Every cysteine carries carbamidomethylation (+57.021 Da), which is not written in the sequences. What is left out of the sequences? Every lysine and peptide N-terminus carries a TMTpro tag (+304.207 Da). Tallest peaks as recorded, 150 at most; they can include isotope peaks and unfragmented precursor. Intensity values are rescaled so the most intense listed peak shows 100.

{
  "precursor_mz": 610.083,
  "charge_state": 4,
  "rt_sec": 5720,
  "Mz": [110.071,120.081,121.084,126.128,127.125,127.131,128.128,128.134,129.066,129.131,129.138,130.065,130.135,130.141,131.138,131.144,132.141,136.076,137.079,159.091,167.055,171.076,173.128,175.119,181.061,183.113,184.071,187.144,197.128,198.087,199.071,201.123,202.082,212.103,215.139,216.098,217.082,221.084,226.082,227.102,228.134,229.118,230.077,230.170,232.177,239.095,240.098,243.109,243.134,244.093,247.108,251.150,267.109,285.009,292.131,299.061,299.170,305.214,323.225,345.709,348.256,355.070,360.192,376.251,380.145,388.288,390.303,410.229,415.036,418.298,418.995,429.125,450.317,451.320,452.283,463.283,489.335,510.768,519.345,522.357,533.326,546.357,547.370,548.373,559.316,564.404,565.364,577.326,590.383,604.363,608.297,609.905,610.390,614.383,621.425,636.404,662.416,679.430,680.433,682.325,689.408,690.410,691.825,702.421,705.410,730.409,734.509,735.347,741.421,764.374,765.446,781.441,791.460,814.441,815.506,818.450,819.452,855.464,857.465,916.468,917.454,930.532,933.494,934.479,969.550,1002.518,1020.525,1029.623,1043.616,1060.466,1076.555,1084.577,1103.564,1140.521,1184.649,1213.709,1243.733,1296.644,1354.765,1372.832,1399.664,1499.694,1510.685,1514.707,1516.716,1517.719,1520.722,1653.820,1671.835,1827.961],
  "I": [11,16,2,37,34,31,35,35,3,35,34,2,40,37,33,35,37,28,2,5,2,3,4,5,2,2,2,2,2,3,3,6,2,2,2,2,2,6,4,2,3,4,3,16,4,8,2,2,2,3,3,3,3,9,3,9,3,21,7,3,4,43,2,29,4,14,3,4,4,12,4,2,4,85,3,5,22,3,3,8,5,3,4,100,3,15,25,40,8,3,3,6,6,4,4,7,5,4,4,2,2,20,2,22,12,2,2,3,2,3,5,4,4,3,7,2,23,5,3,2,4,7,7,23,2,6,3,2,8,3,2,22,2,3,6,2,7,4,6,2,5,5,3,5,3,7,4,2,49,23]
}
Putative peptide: ASNLENSTYDLYTIPK
Assignment confidence: 0.99
PTMs: only the fixed ones
Calculated mass: 2436.3034 Da
Bonds covered: 10 of 15
Protein match: Coatomer subunit alpha (Copa, Q8CIE6)
Location: 383-398
Neutral mass: 2436.303 Da
Order not shown by the fragments: T8-D10, L11-I14
Marked peaks: 451.32 y1+ +K, 548.37 y2+ +P, 376.25 b1+ +A, 463.28 b2+ +S, 577.33 b3+ +N, 690.41 b4+ +L, 819.45 b5+ +E, 933.49 b6+ +N, 1020.53 b7+ +S, 1399.66 b10+ +TYD, 559.32 b3-H2O+, 916.47 b6-NH3+, 1002.52 b7-H2O+, 1103.56 b8-H2O+, 348.26 a1+, 662.42 a4+, 791.46 a5+, 380.15 int TYD, 136.08 imm(Y), 305.21 intact tag, 126.13 reporter ion, 127.13 reporter ion, 127.13 reporter ion, 128.13 reporter ion, 128.13 reporter ion, 129.13 reporter ion, 129.14 reporter ion, 130.14 reporter ion, 130.14 reporter ion, 131.14 reporter ion, 131.14 reporter ion, 132.14 reporter ion, 137.08 imm(Y) isotope

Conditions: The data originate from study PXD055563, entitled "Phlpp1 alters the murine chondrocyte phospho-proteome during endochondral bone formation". Material from Mus musculus was analysed. Recorded for this sample: material: chondrocytes; extract: total protein (unenriched); fraction: 04. Digested with trypsin. Spectra from Orbitrap Fusion Lumos.